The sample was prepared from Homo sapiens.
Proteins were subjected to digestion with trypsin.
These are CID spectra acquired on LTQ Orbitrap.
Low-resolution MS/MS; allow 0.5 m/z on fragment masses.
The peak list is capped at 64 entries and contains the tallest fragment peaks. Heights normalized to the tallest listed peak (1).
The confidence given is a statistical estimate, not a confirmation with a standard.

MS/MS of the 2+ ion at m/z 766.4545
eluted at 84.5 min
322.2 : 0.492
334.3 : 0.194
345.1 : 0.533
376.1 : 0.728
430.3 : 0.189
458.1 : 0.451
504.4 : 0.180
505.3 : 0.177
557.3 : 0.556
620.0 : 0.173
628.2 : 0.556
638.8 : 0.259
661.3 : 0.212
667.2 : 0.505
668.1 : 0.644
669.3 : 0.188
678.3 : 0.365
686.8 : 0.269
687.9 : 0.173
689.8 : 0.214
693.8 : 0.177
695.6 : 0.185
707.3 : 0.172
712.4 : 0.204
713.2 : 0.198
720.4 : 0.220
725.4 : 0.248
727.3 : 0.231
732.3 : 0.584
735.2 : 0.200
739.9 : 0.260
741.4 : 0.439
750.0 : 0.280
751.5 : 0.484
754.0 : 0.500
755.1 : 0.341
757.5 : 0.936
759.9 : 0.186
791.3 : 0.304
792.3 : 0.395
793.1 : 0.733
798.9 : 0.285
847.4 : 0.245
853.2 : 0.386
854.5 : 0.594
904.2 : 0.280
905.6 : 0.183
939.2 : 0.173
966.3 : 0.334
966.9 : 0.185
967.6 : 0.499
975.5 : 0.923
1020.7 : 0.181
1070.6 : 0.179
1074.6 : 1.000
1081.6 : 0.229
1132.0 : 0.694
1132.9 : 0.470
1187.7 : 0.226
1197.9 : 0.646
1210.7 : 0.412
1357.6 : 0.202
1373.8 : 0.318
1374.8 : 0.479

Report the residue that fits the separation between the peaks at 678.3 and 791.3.
Peak-to-peak difference 113.0; matches leucine or isoleucine (L/I), residue mass 113.1.

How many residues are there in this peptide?
Peptide length = 11 residues.

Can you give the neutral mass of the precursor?
1530.894 Da, which is the difference m/z − 1.00728 multiplied by 2.

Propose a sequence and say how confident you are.
[TMT6plex]-DIVAIILNEFR
Confidence: 0.99

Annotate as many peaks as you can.
* 322.2 = y2
* 345.1 = b1
* 430.3 = a2
* 458.1 = b2
* 557.3 = b3
* 628.2 = b4
* 661.3 = y5-NH3
* 678.3 = y5
* 741.4 = b5
* 757.5 = parent-H2O^2
* 791.3 = y6
* 854.5 = b6
* 967.6 = b7
* 975.5 = y8
* 1074.6 = y9
* 1081.6 = b8
* 1187.7 = y10
* 1210.7 = b9
* 1357.6 = b10

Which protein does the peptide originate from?
DNA primase large subunit (PRIM2, P49643), residues 213 to 223.